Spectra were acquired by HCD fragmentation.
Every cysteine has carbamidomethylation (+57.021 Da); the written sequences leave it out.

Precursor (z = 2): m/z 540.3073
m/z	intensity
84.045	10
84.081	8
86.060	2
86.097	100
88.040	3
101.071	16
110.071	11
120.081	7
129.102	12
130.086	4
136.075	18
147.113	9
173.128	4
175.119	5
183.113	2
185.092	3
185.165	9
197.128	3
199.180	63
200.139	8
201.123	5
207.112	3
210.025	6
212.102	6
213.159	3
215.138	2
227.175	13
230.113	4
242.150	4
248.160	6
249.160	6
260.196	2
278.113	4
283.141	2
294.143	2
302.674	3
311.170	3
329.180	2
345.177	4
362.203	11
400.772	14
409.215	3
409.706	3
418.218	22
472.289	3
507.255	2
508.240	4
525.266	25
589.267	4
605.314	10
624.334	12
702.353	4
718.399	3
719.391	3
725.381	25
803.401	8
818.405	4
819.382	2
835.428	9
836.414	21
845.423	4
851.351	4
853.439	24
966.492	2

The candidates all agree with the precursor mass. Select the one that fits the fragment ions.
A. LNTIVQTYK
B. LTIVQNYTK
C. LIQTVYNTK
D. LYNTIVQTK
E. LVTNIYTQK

LIQTVYNTK, choice C. Looking at matched b and y ions, we get 2 for A, 4 for B, 8 for C, 2 for D and 2 for E.

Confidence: very high
Fragment ions: y1 147.113, y2 248.160, y3 362.203, y4 525.266, y5 624.334, y6 725.381, y7 853.439, b2 227.175, y1-H2O 129.102, y1-NH3 130.086, y3-NH3 345.177, y4-H2O 507.255, y4-NH3 508.240, y7-H2O 835.428, y7-NH3 836.414, y7-H2O++ 418.218, a2 199.180, internal TV-CO 173.128, internal TV-H2O 183.113, internal TV 201.123, internal QT-H2O 212.102, internal QT 230.113, internal IQ 242.150, internal YN 278.113, internal QTV-H2O 311.170, internal QTV 329.180, imm Q-NH3 84.045, imm K-NH3 84.081, imm L/I 86.097, imm Q 101.071, imm Y 136.075